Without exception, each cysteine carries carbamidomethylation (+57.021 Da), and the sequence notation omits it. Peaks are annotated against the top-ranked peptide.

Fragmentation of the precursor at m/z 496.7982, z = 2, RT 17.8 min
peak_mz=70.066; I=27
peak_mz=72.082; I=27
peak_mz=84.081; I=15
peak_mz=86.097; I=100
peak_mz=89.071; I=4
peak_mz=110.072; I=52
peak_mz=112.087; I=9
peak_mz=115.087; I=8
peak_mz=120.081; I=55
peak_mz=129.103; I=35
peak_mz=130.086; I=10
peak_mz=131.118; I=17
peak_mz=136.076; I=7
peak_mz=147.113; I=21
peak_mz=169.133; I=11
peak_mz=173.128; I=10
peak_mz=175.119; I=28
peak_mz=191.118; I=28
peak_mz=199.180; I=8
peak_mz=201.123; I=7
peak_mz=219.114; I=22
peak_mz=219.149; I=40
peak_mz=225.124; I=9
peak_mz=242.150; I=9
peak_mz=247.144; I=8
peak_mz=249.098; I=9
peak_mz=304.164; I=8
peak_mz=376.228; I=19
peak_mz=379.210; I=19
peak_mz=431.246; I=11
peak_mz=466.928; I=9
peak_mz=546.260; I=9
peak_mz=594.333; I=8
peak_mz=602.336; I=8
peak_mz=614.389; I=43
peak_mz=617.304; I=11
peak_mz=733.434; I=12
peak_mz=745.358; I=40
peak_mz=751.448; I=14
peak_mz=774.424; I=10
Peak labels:
m/z 147.113: y(1)
m/z 614.389: y(6)
m/z 751.448: y(7)
m/z 376.228: y(7) 2+
m/z 242.150: b(2)
m/z 379.210: b(3)
m/z 129.103: y(1)-H2O
m/z 130.086: y(1)-NH3
m/z 733.434: y(7)-H2O
m/z 225.124: b(2)-NH3
m/z 617.304: b(6)-NH3
m/z 70.066: Imm-P
m/z 72.082: Imm-V
m/z 84.081: Imm-K-NH3
m/z 86.097: Imm-L/I
m/z 110.072: Imm-H
Peptide call: IQHPASVLK, 0.90
Calculated monoisotopic mass: 991.5815 Da | Mass error: +0.4 ppm | Share of listed intensity explained: 53% | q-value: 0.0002 | Species: Frankia alni | Neutral mass: 991.582 Da

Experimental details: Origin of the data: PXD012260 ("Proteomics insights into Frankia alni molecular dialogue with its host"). organism=Frankia alni ACN14a. Conditions of this sample: strain: ACN14a. Digest: trypsin. Tandem mass spectra were obtained on Q Exactive.